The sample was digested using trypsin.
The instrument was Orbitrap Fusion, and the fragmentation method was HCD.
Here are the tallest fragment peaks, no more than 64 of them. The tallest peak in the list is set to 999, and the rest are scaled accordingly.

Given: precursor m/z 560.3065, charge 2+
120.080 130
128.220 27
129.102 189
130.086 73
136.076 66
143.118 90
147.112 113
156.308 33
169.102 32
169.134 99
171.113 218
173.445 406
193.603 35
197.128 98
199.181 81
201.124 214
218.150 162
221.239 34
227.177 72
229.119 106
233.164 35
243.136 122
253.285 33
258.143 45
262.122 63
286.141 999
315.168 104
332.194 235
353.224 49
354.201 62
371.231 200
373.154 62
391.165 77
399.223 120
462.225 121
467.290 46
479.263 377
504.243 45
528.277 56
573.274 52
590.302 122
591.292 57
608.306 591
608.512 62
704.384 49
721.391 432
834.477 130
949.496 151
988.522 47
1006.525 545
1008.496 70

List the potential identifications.
IGDLIEFNAK (confidence 0.99)

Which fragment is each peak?
Imm-F = 120.080 | y1-H2O = 129.102 | y1-NH3 = 130.086 | a2 = 143.118 | y1 = 147.112 | b2 = 171.113 | LI-CO internal = 199.181 | y2-NH3 = 201.124 | y2 = 218.150 | LI internal = 227.177 | DL internal = 229.119 | IE internal = 243.136 | a3 = 258.143 | b3 = 286.141 | y3-NH3 = 315.168 | y3 = 332.194 | a4 = 371.231 | EFN-H2O internal = 373.154 | EFN internal = 391.165 | b4 = 399.223 | y4 = 479.263 | IEFN internal = 504.243 | y5-H2O = 590.302 | y5 = 608.306 | y6 = 721.391 | y7 = 834.477 | y8 = 949.496 | y9-H2O = 988.522 | y9 = 1006.525

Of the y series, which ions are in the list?
y1, y2, y3, y4, y5, y6, y7, y8 and y9.

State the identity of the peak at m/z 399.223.
The identity of the m/z 399.223 peak is b4: the first 4 residues (IGDL), charge 1+.

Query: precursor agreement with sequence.
Compared with the calculated m/z (560.3059), the error amounts to +1.1 ppm.

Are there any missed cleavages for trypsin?
Count: 0.